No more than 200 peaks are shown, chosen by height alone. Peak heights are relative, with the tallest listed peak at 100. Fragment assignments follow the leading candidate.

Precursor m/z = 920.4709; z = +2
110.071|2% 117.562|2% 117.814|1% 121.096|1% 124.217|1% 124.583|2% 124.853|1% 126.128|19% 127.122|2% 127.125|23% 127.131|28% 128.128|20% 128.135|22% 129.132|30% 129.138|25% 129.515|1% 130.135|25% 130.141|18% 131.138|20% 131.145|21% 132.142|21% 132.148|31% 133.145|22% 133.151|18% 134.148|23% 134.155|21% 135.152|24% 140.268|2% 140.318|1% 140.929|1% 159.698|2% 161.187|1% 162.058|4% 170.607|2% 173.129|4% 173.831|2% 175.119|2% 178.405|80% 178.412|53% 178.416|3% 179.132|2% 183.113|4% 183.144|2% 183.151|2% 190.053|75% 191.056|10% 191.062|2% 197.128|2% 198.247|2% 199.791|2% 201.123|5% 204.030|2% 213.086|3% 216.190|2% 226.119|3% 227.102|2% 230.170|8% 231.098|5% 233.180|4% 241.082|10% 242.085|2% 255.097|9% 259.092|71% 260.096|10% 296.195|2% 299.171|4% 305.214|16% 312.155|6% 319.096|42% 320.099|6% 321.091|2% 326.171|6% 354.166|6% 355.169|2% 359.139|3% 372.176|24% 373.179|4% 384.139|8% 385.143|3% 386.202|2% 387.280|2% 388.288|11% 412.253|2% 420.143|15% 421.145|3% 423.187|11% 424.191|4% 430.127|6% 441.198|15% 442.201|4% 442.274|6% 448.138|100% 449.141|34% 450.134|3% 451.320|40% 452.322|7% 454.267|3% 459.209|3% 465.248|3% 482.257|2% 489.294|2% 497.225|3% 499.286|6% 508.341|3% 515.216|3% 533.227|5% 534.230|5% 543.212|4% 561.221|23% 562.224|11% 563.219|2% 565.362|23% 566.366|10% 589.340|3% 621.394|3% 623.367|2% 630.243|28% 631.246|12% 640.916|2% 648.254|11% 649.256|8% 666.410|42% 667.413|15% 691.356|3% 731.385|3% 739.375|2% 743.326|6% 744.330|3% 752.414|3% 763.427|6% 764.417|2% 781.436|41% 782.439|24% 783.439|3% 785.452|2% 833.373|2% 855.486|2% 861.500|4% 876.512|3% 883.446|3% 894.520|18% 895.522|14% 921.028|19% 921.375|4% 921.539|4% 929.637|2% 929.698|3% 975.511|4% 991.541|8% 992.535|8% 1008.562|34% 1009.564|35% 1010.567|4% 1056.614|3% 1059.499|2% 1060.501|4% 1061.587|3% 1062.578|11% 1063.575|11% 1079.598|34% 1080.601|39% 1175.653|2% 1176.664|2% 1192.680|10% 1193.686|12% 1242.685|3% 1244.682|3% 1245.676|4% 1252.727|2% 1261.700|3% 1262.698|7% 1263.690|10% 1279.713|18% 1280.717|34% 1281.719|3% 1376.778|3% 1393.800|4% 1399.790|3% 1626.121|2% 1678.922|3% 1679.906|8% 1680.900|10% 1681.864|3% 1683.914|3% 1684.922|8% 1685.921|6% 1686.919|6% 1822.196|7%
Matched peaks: 126.128 is tag reporter, 127.122 is tag reporter, 127.125 is tag reporter, 127.131 is tag reporter, 128.128 is tag reporter, 128.135 is tag reporter, 129.132 is tag reporter, 129.138 is tag reporter, 130.135 is tag reporter, 130.141 is tag reporter, 131.138 is tag reporter, 131.145 is tag reporter, 132.142 is tag reporter, 132.148 is tag reporter, 133.145 is tag reporter, 133.151 is tag reporter, 134.148 is tag reporter, 134.155 is tag reporter, 135.152 is tag reporter, 162.058 is a1, 173.129 is internal IS-CO, 183.113 is internal IS-H2O, 190.053 is b1, 191.056 is b1 iso1, 201.123 is internal IS, 231.098 is internal EE-CO, 241.082 is internal EE-H2O, 242.085 is internal EE-H2O iso1, 255.097 is b2-CH4SO, 259.092 is internal EE, 260.096 is internal EE iso1, 299.171 is internal LAN, 305.214 is cleaved tag, 319.096 is b2, 320.099 is b2 iso1, 354.166 is internal EEI-H2O, 355.169 is internal EEI-H2O iso1, 372.176 is internal EEI, 373.179 is internal EEI iso1, 384.139 is b3-CH4SO, 385.143 is b3-CH4SO iso1, 386.202 is internal SLAN, 412.253 is internal LANL, 420.143 is a3, 421.145 is a3 iso1, 430.127 is b3-H2O, 448.138 is b3, 449.141 is b3 iso1, 451.320 is y1, 452.322 is y1 iso1, 459.209 is internal EEIS, 497.225 is b4-CH4SO, 533.227 is a4, 543.212 is b4-H2O, 561.221 is b4, 562.224 is b4 iso1, 565.362 is y2, 566.366 is y2 iso1, 630.243 is b5-H2O, 631.246 is b5-H2O iso1, 648.254 is b5, 649.256 is b5 iso1, 666.410 is y3, 667.413 is y3 iso1, 743.326 is b6-H2O, 744.330 is b6-H2O iso1, 752.414 is y11-H2O++, 763.427 is y4-H2O, 764.417 is y4-NH3, 781.436 is y4, 782.439 is y4 iso1, 783.439 is y4 iso2, 876.512 is y5-H2O, 894.520 is y5, 895.522 is y5 iso1, 991.541 is y6-NH3, 1008.562 is y6, 1009.564 is y6 iso1, 1010.567 is y6 iso2, 1059.499 is b9, 1061.587 is y7-H2O, 1062.578 is y7-NH3, 1063.575 is y7-NH3 iso1, 1079.598 is y7, 1080.601 is y7 iso1, 1175.653 is y8-NH3, 1176.664 is y8-NH3 iso1, 1192.680 is y8, 1193.686 is y8 iso1, 1261.700 is y9-H2O, 1262.698 is y9-NH3, 1279.713 is y9
Possible peptides:
- [Acetyl]-M[Oxidation]EEISLANLDTNK[TMTpro] | confident
Mods: acetylation on the N-terminus, oxidation on M1 and a TMTpro tag on K13 | Chemical formula: C71[13C]7H131N17[15N]2O29S | Monoisotopic mass: 1838.9256 Da | Error: +0.9 ppm | Matched intensity: 75% | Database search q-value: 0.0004 | From protein: Ataxin-7-like protein 3B (ATXN7L3B, Q96GX2) | Species: Homo sapiens | Observed mass: 1838.927 Da

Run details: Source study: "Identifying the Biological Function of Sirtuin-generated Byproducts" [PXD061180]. Biological source: Homo sapiens. Experimental condition: strain: HCT116; material: cell lysate; extract: soluble fraction after 48-58 °C heat gradient; multiplexed treatments: water control, O-acetyl-ADP-ribose, ADP-ribose, nicotinamide, NAD, AMP (1 mM each). Digestion: trypsin. The spectra come from Orbitrap Fusion Lumos, and fragmentation was by HCD.